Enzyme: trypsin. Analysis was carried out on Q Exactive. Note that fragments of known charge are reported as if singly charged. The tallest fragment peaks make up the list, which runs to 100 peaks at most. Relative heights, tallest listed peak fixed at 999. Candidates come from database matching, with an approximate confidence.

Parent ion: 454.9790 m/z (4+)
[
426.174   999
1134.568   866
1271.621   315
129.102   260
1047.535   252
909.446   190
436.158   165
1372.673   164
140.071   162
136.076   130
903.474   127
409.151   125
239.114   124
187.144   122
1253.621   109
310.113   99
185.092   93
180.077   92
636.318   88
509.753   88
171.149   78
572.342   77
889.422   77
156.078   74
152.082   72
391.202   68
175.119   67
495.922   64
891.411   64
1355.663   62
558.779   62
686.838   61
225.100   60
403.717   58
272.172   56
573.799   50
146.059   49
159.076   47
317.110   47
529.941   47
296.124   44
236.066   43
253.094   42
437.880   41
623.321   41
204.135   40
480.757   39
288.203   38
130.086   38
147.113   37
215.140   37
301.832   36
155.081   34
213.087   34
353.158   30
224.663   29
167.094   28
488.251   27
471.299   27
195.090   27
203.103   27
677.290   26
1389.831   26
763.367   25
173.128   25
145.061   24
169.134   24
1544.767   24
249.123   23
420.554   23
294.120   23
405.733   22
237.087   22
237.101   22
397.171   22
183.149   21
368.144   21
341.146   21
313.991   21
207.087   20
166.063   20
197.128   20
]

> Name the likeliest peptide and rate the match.
ETTLTHSSGPASYGRPR [0.99]

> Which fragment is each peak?
1134.568,y11
1271.621,y12
1047.535,y10
1372.673,y13
136.076,Y immonium
903.474,y8
1253.621,y12-H2O
636.318,y12++
175.119,y1
495.922,y14+++
558.779,y11-H2O++
686.838,y13++
403.717,y7++
272.172,y2
480.757,y9++
301.832,y8+++
213.087,b2-H2O
203.103,a2

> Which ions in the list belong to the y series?
y1, y2, y7, y8, y9, y10, y11, y12, y13 and y14.

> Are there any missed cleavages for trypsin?
Missed cleavages: none.

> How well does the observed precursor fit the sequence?
The calculated value is m/z 454.9789, and the resulting error is +0.3 ppm.